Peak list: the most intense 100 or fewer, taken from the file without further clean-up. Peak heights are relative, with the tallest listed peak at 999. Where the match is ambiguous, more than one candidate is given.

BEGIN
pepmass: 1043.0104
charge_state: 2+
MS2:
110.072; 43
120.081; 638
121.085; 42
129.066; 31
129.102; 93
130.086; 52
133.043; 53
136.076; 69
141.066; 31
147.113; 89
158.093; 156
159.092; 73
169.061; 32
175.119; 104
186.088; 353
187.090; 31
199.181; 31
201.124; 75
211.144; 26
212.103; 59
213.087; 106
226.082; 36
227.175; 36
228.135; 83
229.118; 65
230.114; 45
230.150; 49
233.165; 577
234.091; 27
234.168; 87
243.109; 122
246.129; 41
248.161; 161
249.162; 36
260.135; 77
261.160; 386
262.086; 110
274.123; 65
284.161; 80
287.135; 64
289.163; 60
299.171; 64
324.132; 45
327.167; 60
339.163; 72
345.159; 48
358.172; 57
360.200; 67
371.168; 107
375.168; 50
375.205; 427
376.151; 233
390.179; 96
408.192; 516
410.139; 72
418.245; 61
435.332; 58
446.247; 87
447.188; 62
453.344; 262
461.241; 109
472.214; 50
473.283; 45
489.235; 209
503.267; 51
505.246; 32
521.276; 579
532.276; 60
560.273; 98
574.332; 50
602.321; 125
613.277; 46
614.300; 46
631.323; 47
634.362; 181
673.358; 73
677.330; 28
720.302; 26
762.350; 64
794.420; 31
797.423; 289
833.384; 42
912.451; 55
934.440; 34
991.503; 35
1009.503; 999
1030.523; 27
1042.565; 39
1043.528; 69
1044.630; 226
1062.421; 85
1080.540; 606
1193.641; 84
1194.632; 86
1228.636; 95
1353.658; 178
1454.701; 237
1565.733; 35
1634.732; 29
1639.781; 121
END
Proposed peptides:
#1 FINAGQTC[Carbamidomethyl]IAPDYILC[Carbamidomethyl]TK | 99%
Mods: carbamidomethylation on C8 and carbamidomethylation on C16
Elemental formula: C92H145N23O28S2
Mass error: -0.4 ppm
Bonds covered: 15 of 17
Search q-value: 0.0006
Fragment matches:
y(1) 147.11
y(2) 248.16
y(3) 408.19
y(4) 521.28
y(5) 634.36
y(6) 797.42
y(7) 912.45
y(8) 1009.50
y(9) 1080.54
y(11) 1353.66
y(11)^2+ 677.33
y(12) 1454.70
y(14) 1639.78
b(2) 261.16
b(3) 375.21
b(5) 503.27
b(6) 631.32
y(1)-18 129.10
y(1)-17 130.09
y(2)-18 230.15
y(3)-18 390.18
y(13)-17 1565.73
b(6)-17 614.30
a(2) 233.17
internal AG 129.07
internal NA-28 158.09
internal NA 186.09
internal IL-28 199.18
internal QT-18 212.10
internal PD 213.09
internal IL 227.18
internal IN 228.14
internal QT 230.11
internal TC[Carbamidomethyl]-28 234.09
internal NAG 243.11
internal C[Carbamidomethyl]I-28 246.13
internal TC[Carbamidomethyl] 262.09
internal C[Carbamidomethyl]I 274.12
internal GQT 287.14
internal INA 299.17
internal C[Carbamidomethyl]IA 345.16
internal AGQT 358.17
internal NAGQ 371.17
internal TC[Carbamidomethyl]I 375.17
internal PDY 376.15
internal APDY 447.19
internal PDYI 489.24
internal PDYIL 602.32
internal PDYILC[Carbamidomethyl] 762.35
imm. F 120.08
imm. C(cam) 133.04
imm. Y 136.08
imm. F isotope 121.09
internal NA isotope 187.09
a(2) isotope 234.17
y(2) isotope 249.16

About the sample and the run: The study covers Spodoptera frugiperda and Trichoplusia ni. Sample details: strain: Sf21; material: cells; extract: tryptic peptides, high pH reversed-phase prefractionated; method: MaxQuant Andromeda peak list, HCD FTMS. Enzyme used for proteolysis: trypsin. The software merged each recognised isotope cluster into one peak at charge 1.